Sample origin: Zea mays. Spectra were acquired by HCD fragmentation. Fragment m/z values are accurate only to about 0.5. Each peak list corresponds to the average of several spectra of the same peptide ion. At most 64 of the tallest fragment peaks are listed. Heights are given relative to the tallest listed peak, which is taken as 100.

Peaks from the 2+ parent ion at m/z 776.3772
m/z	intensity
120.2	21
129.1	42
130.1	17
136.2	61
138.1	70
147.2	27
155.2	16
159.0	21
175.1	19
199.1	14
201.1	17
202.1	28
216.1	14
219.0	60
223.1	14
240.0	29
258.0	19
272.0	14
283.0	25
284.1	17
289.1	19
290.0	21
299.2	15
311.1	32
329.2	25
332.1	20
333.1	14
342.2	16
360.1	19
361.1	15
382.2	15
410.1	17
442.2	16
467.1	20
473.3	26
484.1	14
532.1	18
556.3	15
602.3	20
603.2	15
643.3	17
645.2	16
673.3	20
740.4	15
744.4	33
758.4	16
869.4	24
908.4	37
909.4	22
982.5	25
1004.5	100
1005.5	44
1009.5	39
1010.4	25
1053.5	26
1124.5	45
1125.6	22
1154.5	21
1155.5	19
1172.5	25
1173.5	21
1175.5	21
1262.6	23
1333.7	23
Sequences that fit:
1. AM[Oxidation]ASGNPYAAELAAAK | very high, 99%
Mods: oxidation on M2
Elemental formula: C66H106N18O23S
Calculated mass: 1550.7399 Da
Order not fixed by the main ion series: A1-M2, G5-N6
Fragment assignments:
y1-H2O+ 129.1
imm. Y 136.2
y1+ 147.2
b2-H2O+ or y2-NH3+ 201.1
b2+ 219.0
b3-H2O+ 272.0
y3+ 289.1
b3+ 290.0
y4-H2O+ 342.2
y4+ 360.1
y5+ 473.3
y6+ 602.3
b7+ 645.2
y7+ 673.3
y8+ 744.4
y10+ 1004.5
y10+ isotope 1005.5
y12+ 1175.5
y13+ 1262.6
y14+ 1333.7